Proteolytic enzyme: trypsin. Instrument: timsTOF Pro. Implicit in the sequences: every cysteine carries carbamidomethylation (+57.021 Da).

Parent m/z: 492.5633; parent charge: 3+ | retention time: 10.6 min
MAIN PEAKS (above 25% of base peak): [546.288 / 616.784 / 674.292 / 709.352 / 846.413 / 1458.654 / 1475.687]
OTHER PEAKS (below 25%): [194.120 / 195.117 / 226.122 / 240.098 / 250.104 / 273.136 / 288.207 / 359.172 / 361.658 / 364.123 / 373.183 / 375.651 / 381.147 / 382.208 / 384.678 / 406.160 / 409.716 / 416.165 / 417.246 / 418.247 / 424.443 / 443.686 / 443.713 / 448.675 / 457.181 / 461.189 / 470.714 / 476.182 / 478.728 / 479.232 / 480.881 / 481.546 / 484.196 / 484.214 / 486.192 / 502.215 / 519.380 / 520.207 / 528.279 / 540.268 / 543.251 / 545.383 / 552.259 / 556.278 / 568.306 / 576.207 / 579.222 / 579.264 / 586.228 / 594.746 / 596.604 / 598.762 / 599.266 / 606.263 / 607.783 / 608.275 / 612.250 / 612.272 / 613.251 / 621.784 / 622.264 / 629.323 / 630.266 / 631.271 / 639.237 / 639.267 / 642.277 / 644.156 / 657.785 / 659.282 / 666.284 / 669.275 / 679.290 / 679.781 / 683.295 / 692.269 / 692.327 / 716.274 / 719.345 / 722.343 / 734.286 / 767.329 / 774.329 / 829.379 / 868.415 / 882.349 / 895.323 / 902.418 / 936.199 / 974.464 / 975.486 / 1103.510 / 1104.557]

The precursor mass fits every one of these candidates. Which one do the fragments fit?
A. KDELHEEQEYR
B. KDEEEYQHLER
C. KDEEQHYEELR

C: KDEEQHYEELR. The b and y ions that match come to 4 for A, 7 for B and 14 for C.

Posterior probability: 0.99
Ion assignments:
y2	288.207
y3	417.246
y4	546.288
y5	709.352
y6	846.413
y7	974.464
y8	1103.510
y8^2	552.259
y9^2	616.784
y10^2	674.292
b4	502.215
b5	630.266
b6	767.329
b9^2	594.746
y4-18	528.279
y5-17	692.327
y6-17	829.379
y7-18^2	478.728
y7-17^2	479.232
y8-18^2	543.251
y9-18^2	607.783
y9-17^2	608.275
b2-18	226.122
b4-18	484.196
b5-18	612.272
b5-17	613.251
b6-17^2	375.651
b7-17^2	457.181
b9-17^2	586.228
b10-18^2	642.277